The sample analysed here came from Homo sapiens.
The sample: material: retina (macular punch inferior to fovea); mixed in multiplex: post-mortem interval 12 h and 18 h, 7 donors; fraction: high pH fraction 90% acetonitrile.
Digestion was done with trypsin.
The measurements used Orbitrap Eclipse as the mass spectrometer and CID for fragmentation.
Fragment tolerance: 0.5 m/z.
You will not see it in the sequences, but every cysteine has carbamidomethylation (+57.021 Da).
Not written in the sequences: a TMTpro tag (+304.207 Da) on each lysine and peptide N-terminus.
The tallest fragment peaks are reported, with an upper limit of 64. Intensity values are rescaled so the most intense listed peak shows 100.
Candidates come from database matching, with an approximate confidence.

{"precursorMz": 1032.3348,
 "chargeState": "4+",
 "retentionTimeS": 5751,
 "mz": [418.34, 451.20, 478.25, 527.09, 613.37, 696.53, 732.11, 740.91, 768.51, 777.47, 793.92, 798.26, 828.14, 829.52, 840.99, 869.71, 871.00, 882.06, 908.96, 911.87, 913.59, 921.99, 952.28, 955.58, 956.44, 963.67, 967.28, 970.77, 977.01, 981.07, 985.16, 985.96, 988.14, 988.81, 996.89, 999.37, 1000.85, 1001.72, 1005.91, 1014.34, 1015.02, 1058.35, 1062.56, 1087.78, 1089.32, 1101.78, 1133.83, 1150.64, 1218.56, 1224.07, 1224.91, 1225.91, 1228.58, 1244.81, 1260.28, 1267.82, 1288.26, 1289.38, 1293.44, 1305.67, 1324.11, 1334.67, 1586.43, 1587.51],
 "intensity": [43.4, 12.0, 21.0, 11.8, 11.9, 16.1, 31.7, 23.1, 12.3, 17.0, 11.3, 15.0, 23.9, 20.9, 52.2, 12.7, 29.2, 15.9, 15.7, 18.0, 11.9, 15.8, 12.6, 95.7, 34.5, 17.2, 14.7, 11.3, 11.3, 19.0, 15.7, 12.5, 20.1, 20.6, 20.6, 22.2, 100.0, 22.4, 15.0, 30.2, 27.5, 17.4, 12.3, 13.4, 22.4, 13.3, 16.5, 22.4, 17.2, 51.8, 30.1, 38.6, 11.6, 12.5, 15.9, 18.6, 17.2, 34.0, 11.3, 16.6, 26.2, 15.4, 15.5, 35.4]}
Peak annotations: 451.20 = y1+; 955.58 = y7+; 1225.91 = y10+; 613.37 = y10++; 1224.07 = y23++; 418.34 = b1+; 768.51 = b5+; 840.99 = b15++; 1288.26 = b24++; 1586.43 = b31++; 740.91 = y13++ or b13++; 1324.11 = y25++ or b25++; 956.44 = y7+ 13C
Best match: LPPGVDPAAVTSALSPEGVLSIQAAPASAQAPPPAAAK (tentative, 60%)
Precursor neutral mass: 4125.310 Da